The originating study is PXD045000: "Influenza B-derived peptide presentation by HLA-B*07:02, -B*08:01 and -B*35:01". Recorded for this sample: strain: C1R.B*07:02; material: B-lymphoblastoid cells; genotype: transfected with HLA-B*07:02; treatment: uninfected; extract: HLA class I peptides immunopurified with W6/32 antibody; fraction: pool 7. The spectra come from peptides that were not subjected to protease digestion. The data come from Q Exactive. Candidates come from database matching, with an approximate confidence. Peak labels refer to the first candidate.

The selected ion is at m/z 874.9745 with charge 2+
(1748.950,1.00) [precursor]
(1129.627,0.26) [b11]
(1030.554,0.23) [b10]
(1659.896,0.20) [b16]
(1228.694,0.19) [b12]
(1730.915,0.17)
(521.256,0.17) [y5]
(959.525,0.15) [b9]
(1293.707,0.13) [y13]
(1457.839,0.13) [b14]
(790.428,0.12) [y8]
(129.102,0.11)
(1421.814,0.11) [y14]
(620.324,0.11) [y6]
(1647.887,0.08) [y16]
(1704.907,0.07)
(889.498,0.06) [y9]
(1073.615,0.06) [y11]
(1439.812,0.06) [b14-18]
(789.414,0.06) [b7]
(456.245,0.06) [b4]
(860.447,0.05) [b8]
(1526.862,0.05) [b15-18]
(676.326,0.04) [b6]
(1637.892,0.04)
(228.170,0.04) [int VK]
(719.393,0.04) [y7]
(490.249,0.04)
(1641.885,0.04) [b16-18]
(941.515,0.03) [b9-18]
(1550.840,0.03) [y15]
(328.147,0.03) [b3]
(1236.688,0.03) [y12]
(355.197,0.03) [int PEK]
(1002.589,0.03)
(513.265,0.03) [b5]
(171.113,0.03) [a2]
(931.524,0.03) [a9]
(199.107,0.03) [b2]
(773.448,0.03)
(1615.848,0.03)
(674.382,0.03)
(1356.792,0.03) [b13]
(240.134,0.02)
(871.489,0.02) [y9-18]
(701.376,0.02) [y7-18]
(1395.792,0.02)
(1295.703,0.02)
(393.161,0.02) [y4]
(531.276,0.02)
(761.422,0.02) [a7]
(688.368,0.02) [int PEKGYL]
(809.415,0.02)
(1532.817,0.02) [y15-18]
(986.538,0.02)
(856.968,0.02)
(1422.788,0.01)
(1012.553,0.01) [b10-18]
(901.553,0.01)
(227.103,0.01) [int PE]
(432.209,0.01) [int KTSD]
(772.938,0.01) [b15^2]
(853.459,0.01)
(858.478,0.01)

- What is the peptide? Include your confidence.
  TPEKGYLAVAVVKTSDA, probability 99%

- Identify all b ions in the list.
  b2, b3, b4, b5, b6, b7, b8, b9, b10, b11, b12, b13, b14, b15 and b16.

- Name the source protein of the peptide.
  Serotransferrin (TF, Q29443, Bos taurus), residues 444 to 460.

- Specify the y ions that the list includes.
  y4, y5, y6, y7, y8, y9, y11, y12, y13, y14, y15 and y16.